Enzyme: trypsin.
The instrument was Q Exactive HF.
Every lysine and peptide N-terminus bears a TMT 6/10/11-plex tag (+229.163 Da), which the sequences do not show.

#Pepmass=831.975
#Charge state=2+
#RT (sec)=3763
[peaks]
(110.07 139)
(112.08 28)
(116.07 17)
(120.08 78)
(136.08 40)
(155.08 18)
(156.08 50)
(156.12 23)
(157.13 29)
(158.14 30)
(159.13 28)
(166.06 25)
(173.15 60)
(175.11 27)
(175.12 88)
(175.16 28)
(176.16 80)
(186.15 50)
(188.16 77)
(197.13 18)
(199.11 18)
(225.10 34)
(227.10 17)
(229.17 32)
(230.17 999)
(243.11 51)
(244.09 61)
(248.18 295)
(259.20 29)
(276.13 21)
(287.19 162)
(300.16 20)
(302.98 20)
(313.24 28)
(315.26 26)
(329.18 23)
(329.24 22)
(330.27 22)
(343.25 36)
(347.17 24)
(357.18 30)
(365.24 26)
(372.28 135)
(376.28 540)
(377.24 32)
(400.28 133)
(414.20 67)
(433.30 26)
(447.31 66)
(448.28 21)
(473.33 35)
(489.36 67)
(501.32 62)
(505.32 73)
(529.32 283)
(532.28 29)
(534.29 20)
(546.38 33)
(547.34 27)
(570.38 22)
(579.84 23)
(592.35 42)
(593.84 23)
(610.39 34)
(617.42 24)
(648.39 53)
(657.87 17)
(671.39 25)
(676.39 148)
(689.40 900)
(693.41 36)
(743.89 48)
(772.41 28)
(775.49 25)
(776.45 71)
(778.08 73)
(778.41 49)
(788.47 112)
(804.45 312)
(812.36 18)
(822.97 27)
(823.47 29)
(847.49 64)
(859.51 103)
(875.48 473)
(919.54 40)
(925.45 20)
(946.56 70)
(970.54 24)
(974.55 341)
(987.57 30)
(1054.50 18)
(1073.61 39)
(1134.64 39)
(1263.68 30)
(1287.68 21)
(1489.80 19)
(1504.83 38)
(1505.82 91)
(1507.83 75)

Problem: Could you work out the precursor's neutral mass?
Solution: Mass (neutral) 1661.935 Da, computed as (m/z − 1.00728) × 2.

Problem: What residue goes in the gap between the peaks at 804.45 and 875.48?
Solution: The interval measures 71.03 and matches alanine (A), residue mass 71.04.

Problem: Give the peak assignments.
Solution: 376.28 y1, 505.32 y2, 592.35 y3, 689.40 y4, 788.47 y5, 859.51 y6, 987.57 y7, 1134.64 y8, 1263.68 y9, 287.19 b1, 400.28 b2, 529.32 b3, 676.39 b4, 804.45 b5, 875.48 b6, 974.55 b7, 1287.68 b10, 671.39 y4-H2O, 970.54 y7-NH3, 259.20 a1, 372.28 a2, 501.32 a3, 648.39 a4, 776.45 a5, 847.49 a6, 946.56 a7, 822.97 p-H2O++, 823.47 p-NH3++, 197.13 VP internal, 276.13 FQ internal, 347.17 FQA internal, 120.08 imm. F, 230.17 tag ion

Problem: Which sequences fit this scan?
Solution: {"GIEFQAVPSEK": "99%"}

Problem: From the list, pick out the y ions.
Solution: y1, y2, y3, y4, y5, y6, y7, y8 and y9.

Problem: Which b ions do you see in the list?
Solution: b1, b2, b3, b4, b5, b6, b7 and b10.

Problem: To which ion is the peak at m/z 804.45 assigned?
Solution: At m/z 804.45: b5, corresponding to the first 5 residues (GIEFQ), charge 1+.

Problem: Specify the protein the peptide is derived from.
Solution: Myosin light chain kinase 2, skeletal/cardiac muscle (MYLK2, A0A3Q2HGJ6), residues 533 to 543.